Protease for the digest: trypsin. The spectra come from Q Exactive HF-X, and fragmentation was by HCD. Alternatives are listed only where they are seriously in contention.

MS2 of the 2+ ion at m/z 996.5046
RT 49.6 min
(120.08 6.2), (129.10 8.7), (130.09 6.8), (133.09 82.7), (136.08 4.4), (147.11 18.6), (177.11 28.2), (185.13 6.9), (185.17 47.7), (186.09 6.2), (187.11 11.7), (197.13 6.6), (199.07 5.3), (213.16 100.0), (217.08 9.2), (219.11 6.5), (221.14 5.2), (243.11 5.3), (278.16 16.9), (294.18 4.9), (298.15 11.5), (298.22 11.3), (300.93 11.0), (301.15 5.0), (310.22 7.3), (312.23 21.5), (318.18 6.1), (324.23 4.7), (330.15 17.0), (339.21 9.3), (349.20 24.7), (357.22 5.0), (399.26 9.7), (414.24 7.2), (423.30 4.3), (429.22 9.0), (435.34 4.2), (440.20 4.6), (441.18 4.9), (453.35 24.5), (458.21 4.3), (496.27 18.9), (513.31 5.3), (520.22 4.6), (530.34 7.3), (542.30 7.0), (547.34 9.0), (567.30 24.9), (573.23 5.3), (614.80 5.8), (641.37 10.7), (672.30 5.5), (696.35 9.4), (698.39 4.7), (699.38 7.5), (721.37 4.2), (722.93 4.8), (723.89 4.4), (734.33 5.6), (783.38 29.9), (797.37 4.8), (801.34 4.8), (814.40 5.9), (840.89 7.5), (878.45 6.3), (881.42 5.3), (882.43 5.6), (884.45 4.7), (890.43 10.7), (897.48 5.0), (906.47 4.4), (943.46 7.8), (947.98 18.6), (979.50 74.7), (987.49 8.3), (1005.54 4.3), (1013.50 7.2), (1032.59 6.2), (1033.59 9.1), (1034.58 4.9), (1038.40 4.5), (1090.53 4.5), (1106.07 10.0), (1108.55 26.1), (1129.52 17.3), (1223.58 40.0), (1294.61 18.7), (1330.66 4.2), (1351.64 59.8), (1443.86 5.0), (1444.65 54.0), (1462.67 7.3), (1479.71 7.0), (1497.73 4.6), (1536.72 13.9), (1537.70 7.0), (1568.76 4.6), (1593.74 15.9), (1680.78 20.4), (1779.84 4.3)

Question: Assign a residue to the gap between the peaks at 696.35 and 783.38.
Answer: The match is serine (S): gap 87.03, residue mass 87.03.

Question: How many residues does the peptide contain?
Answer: Number of residues: 20.

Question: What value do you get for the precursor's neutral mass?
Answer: The expression (m/z − 1.00728) × 2 evaluates to 1990.995 Da.

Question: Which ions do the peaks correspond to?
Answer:
  147.11 y1 +K
  278.16 y2 +M
  349.20 y3 +A
  496.27 y4 +F
  567.30 y5 +A
  696.35 y6 +E
  783.38 y7 +S
  979.50 y9 +PV
  1108.55 y10 +E
  1223.58 y11 +D
  1294.61 y12 +A
  1351.64 y13 +G
  1536.72 y15 +GQ
  1593.74 y16 +G
  797.37 y16++
  1680.78 y17 +S
  840.89 y17++
  1779.84 y18 +V
  890.43 y18++
  213.16 b2 +IV
  312.23 b3 +V
  399.26 b4 +S
  513.31 b6 +GG
  641.37 b7 +Q
  698.39 b8 +G
  884.45 b10 +AD
  1013.50 b11 +E
  129.10 y1-H2O
  130.09 y1-NH3
  1090.53 y10-H2O
  1462.67 y14-NH3
  881.42 y18-H2O++
  1479.71 b16-NH3
  185.17 a2
  987.49 prec-H2O++
  186.09 int. GQ
  187.11 int. VS
  197.13 int. PV
  199.07 int. SE-H2O
  217.08 int. SE
  243.11 int. GGQ
  301.15 int. VSGG
  330.15 int. SGGQ
  120.08 imm F

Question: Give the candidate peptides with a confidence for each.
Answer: IVVSGGQGADEPVSEAFAMK, probability 0.99